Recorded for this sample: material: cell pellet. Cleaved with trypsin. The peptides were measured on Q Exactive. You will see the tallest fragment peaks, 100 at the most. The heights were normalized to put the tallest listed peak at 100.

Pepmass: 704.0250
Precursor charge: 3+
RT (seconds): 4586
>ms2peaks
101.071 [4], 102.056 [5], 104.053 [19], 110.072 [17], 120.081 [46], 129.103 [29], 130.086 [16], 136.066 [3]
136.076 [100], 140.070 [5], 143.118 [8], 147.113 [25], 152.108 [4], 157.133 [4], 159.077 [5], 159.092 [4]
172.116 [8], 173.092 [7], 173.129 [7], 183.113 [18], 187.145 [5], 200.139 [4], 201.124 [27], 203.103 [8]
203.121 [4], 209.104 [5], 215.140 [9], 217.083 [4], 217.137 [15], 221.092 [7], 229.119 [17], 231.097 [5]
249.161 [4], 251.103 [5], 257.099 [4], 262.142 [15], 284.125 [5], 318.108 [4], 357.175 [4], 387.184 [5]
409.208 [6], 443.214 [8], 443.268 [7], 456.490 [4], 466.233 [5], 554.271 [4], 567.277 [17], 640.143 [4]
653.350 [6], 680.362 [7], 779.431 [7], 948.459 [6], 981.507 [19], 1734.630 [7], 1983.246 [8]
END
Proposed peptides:
1. LDYGESLLTHAMVLTGFDK (confidence 0.99)
PTMs: none
Theoretical neutral mass: 2109.0452 Da
Precursor mass error: +3.8 ppm
Intensity explained: 68%
Cleavages seen: 9 of 18
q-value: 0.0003
Precursor neutral mass: 2109.053 Da
Order not fixed by the main ion series: L1-D2, Y3-H10, A11-M12
Peak assignments:
ion	m/z
imm. E	102.056
imm. M	104.053
imm. H	110.072
imm. F	120.081
y1-H2O	129.103
y1-NH3	130.086
imm. Y	136.076
y1	147.113
TG internal	159.077
LT-CO internal	187.145
a2	201.124
HA internal	209.104
LT internal	215.140
ES internal	217.083
YG internal	221.092
b2	229.119
y2	262.142
y3	409.208
y4	466.233
y5	567.277
y6	680.362
y7	779.431
y9	981.507